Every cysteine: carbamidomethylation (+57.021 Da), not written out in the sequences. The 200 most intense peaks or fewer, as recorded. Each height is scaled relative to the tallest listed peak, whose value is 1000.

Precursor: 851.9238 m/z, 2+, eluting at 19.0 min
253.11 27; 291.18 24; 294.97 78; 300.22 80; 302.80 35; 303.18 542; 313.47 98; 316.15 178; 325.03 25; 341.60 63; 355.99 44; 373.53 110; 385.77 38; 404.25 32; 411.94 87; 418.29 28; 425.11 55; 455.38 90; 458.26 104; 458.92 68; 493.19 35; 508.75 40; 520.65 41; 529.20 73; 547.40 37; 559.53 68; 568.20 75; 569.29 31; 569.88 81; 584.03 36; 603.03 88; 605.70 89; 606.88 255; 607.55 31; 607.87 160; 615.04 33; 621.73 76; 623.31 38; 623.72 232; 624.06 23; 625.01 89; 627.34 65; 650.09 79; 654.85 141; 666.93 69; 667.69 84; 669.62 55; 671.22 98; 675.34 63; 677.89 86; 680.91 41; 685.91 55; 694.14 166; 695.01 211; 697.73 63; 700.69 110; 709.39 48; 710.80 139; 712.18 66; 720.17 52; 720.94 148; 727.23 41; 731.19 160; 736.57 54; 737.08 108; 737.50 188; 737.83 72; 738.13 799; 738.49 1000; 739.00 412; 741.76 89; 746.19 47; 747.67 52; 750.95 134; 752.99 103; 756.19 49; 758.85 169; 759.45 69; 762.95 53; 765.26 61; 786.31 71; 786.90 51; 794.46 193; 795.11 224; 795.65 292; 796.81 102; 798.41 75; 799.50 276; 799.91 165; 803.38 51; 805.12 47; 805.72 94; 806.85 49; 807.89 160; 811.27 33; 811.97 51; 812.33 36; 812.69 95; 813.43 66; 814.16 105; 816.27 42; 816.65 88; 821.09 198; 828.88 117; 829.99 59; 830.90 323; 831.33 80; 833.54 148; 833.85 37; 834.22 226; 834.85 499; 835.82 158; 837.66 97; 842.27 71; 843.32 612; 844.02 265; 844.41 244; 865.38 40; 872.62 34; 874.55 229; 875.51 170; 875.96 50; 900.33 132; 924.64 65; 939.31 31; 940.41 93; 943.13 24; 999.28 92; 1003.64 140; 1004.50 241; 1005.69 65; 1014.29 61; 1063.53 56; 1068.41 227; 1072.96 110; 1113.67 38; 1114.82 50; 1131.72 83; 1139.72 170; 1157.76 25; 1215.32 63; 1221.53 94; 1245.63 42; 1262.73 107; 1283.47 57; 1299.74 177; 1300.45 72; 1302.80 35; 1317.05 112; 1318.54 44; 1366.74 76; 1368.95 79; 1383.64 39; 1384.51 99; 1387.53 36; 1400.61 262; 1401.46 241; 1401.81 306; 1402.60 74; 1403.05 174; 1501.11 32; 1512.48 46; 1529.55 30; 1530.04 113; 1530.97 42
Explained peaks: 843.32 -> precursor-H2O^2 | 303.18 -> y2 | 1400.61 -> b13 | 1401.46 -> b13 isotope | 874.55 -> y7 | 316.15 -> b3 | 758.85 -> y13^2 | 1003.64 -> y8 | 900.33 -> b9 | 458.26 -> b5 | 1131.72 -> y9 | 675.34 -> y5 | 803.38 -> y6 | 1245.63 -> y10 | 1383.64 -> b13-NH3 | 812.33 -> b8-NH3 | 418.29 -> y3
Possible identities:
1. SVEAANKEAQEQDKR (99%)
Modified residues: none
Elemental formula: C68H115N23O28
Mass error: +2.9 ppm
Precursor neutral mass: 1701.833 Da

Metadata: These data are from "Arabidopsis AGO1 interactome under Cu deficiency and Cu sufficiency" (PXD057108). The sample was prepared from Arabidopsis thaliana. Sample details: strain: Col-0; material: seedlings; time: 12 days growth; extract: Strep-Tactin affinity purification of TST-AGO1 complexes. The peptides result from digestion with trypsin. Acquired on Orbitrap Fusion with CID. Fragment m/z values are accurate only to about 0.5.